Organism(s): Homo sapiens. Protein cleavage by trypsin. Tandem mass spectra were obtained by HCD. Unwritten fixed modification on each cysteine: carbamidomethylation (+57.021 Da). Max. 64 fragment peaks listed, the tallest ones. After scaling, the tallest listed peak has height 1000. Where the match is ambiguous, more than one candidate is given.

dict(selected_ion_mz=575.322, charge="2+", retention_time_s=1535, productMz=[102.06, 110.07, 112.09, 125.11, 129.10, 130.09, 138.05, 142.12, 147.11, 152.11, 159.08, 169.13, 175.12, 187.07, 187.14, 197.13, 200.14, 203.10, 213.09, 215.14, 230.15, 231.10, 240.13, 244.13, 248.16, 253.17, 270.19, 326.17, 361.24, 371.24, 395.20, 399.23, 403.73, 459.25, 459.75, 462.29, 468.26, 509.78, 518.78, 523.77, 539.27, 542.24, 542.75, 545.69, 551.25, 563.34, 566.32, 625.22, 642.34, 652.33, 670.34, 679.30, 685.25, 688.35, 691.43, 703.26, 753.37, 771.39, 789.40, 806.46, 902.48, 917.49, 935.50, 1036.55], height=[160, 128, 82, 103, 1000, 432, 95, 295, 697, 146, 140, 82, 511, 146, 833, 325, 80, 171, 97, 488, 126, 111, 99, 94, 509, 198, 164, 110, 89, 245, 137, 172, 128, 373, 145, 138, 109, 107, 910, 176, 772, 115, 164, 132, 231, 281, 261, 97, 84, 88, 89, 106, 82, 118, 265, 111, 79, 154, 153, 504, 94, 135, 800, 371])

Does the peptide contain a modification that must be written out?
Negative.

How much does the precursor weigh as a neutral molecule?
That works out to 1148.629 Da: (m/z − 1.00728) × 2.

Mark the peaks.
y1 +K = 147.11, y2 +T = 248.16, y3 +L = 361.24, y4 +T = 462.29, y5 +T = 563.34, y6 +K = 691.43, y7 +D = 806.46, y7++ = 403.73, y8 +E = 935.50, y8++ = 468.26, y9 +T = 1036.55, y9++ = 518.78, b2 +LT = 215.14, b6 = 688.35, b7 +T = 789.40, b8 +L = 902.48, y1-H2O = 129.10, y1-NH3 = 130.09, y2-H2O = 230.15, y8-H2O = 917.49, y8-H2O++ = 459.25, y9-H2O++ = 509.78, b2-H2O = 197.13, b3-H2O = 326.17, b6-H2O = 670.34, b7-H2O = 771.39, a2 = 187.14, precursor-H2O++ = 566.32, int TT = 203.10, int TE-H2O = 213.09, int TE = 231.10, int DK = 244.13, imm(E) = 102.06

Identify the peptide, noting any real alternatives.
LTEDKTTLTK
Probability correct: 99%
Next best: none

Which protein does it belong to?
EF-hand calcium-binding domain-containing protein 6 (EFCAB6, Q5THR3), residues 608 to 617.